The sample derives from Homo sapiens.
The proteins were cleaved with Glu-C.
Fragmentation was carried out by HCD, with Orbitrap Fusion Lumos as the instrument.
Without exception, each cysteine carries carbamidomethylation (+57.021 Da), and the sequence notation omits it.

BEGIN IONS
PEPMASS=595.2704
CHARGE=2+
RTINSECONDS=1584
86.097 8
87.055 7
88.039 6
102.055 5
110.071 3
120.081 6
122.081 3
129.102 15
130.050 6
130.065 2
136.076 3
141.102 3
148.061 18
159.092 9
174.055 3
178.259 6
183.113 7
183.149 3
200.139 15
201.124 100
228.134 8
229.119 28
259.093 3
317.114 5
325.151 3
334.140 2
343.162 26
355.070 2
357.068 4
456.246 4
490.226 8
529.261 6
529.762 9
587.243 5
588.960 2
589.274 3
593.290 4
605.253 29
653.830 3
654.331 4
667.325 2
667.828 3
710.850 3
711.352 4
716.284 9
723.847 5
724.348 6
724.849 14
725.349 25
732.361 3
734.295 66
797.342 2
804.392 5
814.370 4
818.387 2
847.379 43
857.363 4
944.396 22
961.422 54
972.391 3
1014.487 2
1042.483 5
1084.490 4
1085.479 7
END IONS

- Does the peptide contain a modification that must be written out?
  No, none.

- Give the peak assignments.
  y1	148.061
y4	490.226
y5	605.253
y6	734.295
y7	847.379
y8	961.422
b2	229.119
b3	343.162
b4	456.246
b9	1042.483
y1-H2O	130.050
y2-H2O	259.093
y5-H2O	587.243
y6-H2O	716.284
y8-NH3	944.396
b3-H2O	325.151
a1	88.039
a2	201.124
a9	1014.487
LN-CO internal	200.139
LN internal	228.134
L/I immonium	86.097
N immonium	87.055
E immonium	102.055

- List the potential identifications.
  - DLNLEDRGEE - 0.99